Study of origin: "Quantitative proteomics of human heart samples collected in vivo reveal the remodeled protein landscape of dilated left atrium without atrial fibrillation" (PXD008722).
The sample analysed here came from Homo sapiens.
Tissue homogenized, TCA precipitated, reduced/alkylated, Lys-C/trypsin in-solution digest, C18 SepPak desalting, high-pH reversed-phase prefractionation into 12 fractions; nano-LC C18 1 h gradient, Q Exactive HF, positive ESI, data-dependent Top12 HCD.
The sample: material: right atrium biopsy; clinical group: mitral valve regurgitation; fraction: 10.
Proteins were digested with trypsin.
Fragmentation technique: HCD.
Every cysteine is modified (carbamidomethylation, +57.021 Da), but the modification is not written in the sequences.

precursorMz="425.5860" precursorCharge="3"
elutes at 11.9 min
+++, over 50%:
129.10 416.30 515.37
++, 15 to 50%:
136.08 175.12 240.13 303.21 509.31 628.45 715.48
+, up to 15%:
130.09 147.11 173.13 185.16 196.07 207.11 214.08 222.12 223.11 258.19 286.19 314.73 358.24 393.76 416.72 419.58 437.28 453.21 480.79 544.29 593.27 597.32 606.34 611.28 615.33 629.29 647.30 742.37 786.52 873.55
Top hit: EKGSSASLVLKR
Certainty: confident
Next best: nothing close
Modifications: none; Formula: C54H99N17O18; Share of listed intensity explained: 66%; Bond coverage: 10 of 11; Species: Homo sapiens; Observed mass: 1273.736 Da; Residues the ladder does not order: E1-K2
Ion assignments: 175.12 y_1, 240.13 b_2-H2O, 258.19 y_4^2+, 286.19 y_2-NH3, 303.21 y_2, 314.73 y_5^2+, 358.24 y_6^2+, 393.76 y_7^2+, 416.30 y_3, 419.58 prec-H2O^3+, 437.28 y_8^2+, 480.79 y_9^2+, 509.31 y_10^2+, 515.37 y_4, 628.45 y_5, 629.29 b_7-H2O, 647.30 b_7, 715.48 y_6, 742.37 b_8-H2O, 786.52 y_7, 873.55 y_8